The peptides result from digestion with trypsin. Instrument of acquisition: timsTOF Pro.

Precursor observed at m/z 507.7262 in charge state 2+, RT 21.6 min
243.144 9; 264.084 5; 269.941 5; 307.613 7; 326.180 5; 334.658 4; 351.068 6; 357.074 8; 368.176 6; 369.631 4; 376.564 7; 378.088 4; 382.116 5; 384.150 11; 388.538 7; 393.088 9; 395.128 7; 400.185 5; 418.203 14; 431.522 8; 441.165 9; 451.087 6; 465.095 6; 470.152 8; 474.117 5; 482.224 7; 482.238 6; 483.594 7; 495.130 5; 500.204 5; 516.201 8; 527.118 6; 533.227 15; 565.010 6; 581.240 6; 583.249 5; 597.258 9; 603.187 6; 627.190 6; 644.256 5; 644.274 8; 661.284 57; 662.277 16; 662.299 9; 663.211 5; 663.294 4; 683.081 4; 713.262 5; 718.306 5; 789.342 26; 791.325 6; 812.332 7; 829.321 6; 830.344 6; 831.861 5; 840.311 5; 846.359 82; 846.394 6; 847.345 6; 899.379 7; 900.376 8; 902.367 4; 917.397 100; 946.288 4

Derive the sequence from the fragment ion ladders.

Precursor neutral mass is 1013.438 Da (m/z 507.7262, charge state 2+).

y-ion series, C-terminus onward, starting at 19.018 (water plus a proton):
y? 418.203: +399.185 = a gap of unknown composition
y? 533.227: +115.024 = D
y? 661.284: +128.057 = Q
y? 789.342: +128.058 = Q
y? 846.359: +57.017 = G
y? 917.397: +71.038 = A
Last y ion to MH+: 97.05 = P

From these steps alone: PAGQQD(399.185 Da).

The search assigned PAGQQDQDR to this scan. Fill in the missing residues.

QDR accounts for the 399.185 gap (calc. 399.187).
Peptide mass: 1013.453 Da (calculated).

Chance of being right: 99%
Peak assignments:
400.185  y3-H2O+
418.203  y3+
500.204  internal QQDQ
516.201  y4-NH3+
533.227  y4+
597.258  b6+
644.256  y5-NH3+
661.284  y5+
789.342  y6+
846.359  y7+
900.376  y8-NH3+
917.397  y8+